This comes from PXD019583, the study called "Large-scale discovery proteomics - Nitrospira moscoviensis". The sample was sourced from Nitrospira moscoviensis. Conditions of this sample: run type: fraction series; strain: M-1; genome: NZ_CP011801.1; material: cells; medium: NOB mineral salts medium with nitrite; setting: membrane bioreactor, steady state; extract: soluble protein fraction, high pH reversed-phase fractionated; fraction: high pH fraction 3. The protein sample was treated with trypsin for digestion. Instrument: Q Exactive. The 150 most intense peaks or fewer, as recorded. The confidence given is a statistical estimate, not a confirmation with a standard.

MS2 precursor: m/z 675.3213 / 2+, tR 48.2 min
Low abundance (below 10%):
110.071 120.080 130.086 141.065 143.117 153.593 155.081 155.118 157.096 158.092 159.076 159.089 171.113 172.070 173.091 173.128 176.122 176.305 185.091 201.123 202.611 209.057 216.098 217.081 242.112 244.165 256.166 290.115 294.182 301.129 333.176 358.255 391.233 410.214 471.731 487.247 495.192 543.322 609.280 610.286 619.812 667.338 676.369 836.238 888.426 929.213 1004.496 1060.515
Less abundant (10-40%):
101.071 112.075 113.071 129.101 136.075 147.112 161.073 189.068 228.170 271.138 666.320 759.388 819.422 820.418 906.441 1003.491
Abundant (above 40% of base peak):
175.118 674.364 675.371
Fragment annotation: imm. F 120.08, y1-H2O+ 129.10, y1-NH3+ 130.09, y1+ 147.11, a2+ 161.07, b2+ 189.07, internal GPS 242.11, b3+ 290.12, y3+ 333.18, y7++ 410.21, y5+ 609.28, y5+ M+1 610.29, precursor-H2O++ 666.32, y7+ 819.42, b9+ 888.43, y8+ 906.44, y9+ 1003.49, y9+ M+1 1004.50, y10+ 1060.52
Possible sequences:
1. GMTGPSPIFEGEK	99%
Modified residues: none
Chemical formula: C59H92N14O20S
Error: -3.9 ppm
Intensity explained: 29%
Bond coverage: 9 of 12
Protein match: 2-methylcitrate dehydratase (prpD, A0A0K2G6A2)
Taxon: Nitrospira moscoviensis
Order not shown by the fragments: G1-M2, P7-I8, G11-E12